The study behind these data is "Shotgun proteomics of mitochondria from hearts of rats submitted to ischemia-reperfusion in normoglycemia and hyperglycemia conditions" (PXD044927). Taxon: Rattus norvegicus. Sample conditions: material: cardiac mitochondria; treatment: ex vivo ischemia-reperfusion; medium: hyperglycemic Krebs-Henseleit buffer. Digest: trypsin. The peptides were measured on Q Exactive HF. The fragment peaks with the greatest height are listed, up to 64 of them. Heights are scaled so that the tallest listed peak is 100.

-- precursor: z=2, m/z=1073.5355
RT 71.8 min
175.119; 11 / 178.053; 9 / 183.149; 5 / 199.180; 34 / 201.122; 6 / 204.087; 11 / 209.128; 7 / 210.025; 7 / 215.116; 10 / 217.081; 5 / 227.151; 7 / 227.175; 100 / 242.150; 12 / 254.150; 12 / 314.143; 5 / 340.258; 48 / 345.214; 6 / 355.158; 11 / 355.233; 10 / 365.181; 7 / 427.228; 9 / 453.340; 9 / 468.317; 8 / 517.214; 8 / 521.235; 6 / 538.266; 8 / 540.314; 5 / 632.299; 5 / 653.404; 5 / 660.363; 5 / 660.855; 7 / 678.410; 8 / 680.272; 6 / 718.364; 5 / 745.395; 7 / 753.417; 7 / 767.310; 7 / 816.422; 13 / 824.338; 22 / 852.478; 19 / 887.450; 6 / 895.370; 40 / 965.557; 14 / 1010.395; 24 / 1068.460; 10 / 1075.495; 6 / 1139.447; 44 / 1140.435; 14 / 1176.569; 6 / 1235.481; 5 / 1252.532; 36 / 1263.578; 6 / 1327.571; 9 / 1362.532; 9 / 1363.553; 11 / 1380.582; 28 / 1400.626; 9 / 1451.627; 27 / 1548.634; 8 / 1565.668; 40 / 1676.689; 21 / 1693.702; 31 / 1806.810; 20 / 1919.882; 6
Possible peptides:
- ILIIQNAQLEDAGSYNC(nem)R, probability 99%
PTMs: N-ethylmaleimide on C17; Intensity explained: 69%; Bond coverage: 15 of 17; Observed mass: 2145.056 Da; Residues the ladder does not order: N16-C17
Marked peaks: {"175.119": "y1", "199.180": "a2", "227.175": "b2", "242.150": "internal IQ", "314.143": "internal QNA", "340.258": "b3", "355.233": "internal IIQ", "427.228": "internal IQNA", "453.340": "b4", "468.317": "internal LIIQ", "517.214": "y3", "678.410": "b6-NH3", "680.272": "y4", "767.310": "y5", "824.338": "y6", "895.370": "y7", "1010.395": "y8", "1139.447": "y9", "1235.481": "y10-NH3", "1252.532": "y10", "1363.553": "y11-NH3", "1380.582": "y11", "1451.627": "y12", "1548.634": "y13-NH3", "1565.668": "y13", "1676.689": "y14-NH3", "1693.702": "y14", "1806.810": "y15", "1919.882": "y16"}